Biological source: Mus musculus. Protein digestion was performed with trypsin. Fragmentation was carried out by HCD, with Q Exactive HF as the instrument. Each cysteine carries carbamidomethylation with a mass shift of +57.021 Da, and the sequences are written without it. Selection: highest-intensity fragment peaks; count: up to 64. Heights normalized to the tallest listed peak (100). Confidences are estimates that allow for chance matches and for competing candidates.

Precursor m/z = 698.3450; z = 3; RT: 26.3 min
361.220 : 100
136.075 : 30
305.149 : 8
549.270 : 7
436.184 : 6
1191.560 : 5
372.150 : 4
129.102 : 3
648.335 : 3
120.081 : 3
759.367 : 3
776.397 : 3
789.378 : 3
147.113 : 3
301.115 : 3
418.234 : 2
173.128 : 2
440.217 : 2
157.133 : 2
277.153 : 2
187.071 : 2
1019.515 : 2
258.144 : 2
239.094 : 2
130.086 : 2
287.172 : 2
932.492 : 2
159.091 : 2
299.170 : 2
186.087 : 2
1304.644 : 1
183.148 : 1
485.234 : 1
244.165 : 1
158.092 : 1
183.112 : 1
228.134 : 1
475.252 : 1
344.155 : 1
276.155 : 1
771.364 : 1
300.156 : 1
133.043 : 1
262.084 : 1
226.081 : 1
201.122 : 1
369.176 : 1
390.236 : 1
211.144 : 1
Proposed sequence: [+27.9949]-LYIGENALGDSGVQVLCEK (very likely, 85%)
Precursor mass error: -0.7 ppm; Share of listed intensity explained: 43%; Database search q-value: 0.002; Protein match: NACHT, LRR and PYD domains-containing protein 3 (Nlrp3, Q8R4B8); Protein positions: 857-875; Taxon: Mus musculus; Neutral mass: 2092.013 Da
Interpreted peaks:
immonium Y 136.075
b2 305.149
y4 549.270
y3 436.184
y11 1191.560
internal-GENA 372.150
y1-H2O 129.102
y5 648.335
y6-NH3 759.367
y6 776.397
b7 789.378
y1 147.113
internal-GEN 301.115
b3 418.234
a2 277.153
y9 1019.515
y2-H2O 258.144
y1-NH3 130.086
y8 932.492
internal-NAL 299.170
y12 1304.644
b4 475.252
y2 276.155
b7-H2O 771.364
internal-IGE 300.156
immonium C(cam) 133.043
a3 390.236